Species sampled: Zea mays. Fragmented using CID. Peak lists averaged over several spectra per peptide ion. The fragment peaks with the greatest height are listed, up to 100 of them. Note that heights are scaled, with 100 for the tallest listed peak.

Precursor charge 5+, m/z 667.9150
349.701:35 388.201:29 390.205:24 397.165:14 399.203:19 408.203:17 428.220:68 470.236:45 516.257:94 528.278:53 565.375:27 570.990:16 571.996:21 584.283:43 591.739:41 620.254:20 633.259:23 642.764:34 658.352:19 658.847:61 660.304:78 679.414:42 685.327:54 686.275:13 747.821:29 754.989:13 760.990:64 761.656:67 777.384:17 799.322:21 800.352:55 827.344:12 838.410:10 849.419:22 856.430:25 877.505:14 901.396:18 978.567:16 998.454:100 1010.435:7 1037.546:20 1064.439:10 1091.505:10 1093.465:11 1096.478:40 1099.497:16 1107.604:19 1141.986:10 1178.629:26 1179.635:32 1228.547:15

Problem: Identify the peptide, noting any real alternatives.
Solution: HLHQPIEISPGGSQC(cam)SLHEETPTDTNASHR
P(correct): 0.99

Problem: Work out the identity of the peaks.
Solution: 399.203 y3+; 470.236 y4+; 584.283 y5+; 685.327 y6+; 800.352 y7+; 901.396 y8+; 998.454 y9+; 1099.497 y10+; 1228.547 y11+; 747.821 y13++; 760.990 y21+++; 388.201 b3+; 516.257 b4+; 428.220 b7++; 528.278 b9++; 838.410 b7-NH3+; 1037.546 b9-H2O+

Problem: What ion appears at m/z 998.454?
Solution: The peak at m/z 998.454 is the ion y9+, which here means the last 9 residues (PTDTNASHR), charge 1+.